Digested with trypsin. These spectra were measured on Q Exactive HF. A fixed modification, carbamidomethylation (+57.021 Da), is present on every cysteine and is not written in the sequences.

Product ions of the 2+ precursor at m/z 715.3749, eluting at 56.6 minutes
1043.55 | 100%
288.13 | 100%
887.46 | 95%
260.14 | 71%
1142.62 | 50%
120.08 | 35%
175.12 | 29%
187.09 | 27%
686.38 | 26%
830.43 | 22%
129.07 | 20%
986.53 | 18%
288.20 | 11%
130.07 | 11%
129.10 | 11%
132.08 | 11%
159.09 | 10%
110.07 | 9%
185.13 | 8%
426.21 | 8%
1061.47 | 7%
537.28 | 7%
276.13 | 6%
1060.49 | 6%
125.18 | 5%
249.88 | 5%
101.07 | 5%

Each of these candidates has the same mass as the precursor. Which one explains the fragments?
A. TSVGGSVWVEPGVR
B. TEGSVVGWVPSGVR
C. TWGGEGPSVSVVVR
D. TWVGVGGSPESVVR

The peptide is TWVGVGGSPESVVR (D).

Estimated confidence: 99%
Fragment matches: 175.12 [y1] | 686.38 [y6] | 830.43 [y8] | 887.46 [y9] | 986.53 [y10] | 1043.55 [y11] | 1142.62 [y12] | 288.13 [b2] | 426.21 [b4-H2O] | 260.14 [a2] | 159.09 [W immonium]